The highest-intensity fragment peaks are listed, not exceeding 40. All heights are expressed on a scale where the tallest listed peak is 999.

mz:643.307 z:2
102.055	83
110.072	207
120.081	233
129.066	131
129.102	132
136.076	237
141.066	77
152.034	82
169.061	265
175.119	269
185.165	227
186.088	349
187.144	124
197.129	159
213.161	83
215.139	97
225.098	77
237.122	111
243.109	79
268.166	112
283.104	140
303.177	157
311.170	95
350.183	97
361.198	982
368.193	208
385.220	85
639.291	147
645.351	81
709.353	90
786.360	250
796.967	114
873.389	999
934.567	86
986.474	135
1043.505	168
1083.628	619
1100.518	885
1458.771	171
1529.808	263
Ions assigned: y1 +R at 175.119, y2 +W at 361.198, y4 +YD at 639.291, y5 +F at 786.360, y6 +S at 873.389, y7 +I at 986.474, y8 +G at 1043.505, y9 +G at 1100.518, b2 +GQ at 186.088, b3 +G at 243.109, b2-17 at 169.061, b3-18 at 225.098, b4-17 at 283.104, immonium F at 120.081, immonium Y at 136.076
Sequence: GQGGISFYDWR
Estimated confidence: 90%
Modifications: none | Elemental formula: C59H80N16O17 | Calculated mass: 1284.5887 Da | Intensity explained: 59% | Cleavages seen: 8 of 10 | Source protein: Coatomer subunit beta' (SMACR_03013, A0A8S8ZFS9) | Neutral mass: 1284.599 Da

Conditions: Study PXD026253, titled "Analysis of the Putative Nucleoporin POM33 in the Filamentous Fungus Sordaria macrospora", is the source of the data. The sample was obtained from Sordaria macrospora. Cleavage enzyme: trypsin. Measurements were performed with Q Exactive HF as the instrument. Note that fragments of known charge are reported as if singly charged.